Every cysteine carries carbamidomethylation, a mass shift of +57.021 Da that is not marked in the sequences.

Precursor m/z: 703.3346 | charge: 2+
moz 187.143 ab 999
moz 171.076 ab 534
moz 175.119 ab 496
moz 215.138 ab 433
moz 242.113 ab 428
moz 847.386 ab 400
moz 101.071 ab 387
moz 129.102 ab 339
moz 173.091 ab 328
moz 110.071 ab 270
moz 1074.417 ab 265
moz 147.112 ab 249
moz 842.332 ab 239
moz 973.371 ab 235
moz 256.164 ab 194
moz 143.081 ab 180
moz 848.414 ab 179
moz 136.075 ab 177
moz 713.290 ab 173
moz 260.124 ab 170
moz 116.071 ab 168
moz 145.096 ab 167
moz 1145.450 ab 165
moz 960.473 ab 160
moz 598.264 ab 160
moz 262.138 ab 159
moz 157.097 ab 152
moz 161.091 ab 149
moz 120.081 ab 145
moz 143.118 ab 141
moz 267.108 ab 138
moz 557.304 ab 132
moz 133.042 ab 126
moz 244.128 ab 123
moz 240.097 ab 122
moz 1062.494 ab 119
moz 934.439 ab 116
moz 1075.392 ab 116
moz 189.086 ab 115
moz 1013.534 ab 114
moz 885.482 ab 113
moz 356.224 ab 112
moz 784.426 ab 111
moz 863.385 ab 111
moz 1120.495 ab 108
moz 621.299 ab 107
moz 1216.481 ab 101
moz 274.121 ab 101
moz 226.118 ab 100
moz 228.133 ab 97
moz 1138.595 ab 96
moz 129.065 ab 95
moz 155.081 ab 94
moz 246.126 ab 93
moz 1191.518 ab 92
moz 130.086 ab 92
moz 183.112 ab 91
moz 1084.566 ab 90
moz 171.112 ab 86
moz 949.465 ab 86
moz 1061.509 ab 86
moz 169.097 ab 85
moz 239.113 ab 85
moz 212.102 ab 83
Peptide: TLEQACNDVLDK
Match confidence: 0.99
PTMs: only the fixed ones; Formula: C57H96N16O23S; Matched intensity: 28%; Bond coverage: 6 of 11; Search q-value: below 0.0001; From protein: Saposin B-type domain-containing protein (PANT1444_LOCUS15511, A0A7S0F1M7); Residues: 149-160; Neutral mass: 1404.655 Da
Ion assignments: 101.071 is imm. Q, 129.102 is y1-H2O, 130.086 is y1-NH3, 133.042 is imm. C(cam), 147.112 is y1, 187.143 is a2, 215.138 is b2, 244.128 is y2-H2O, 262.138 is y2, 863.385 is y7, 934.439 is y8, 1062.494 is y9, 1191.518 is y10

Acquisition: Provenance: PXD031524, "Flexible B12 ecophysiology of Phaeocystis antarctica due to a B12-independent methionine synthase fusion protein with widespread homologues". The material is from Phaeocystis antarctica. Digestion protease: trypsin. These spectra were measured on Q Exactive.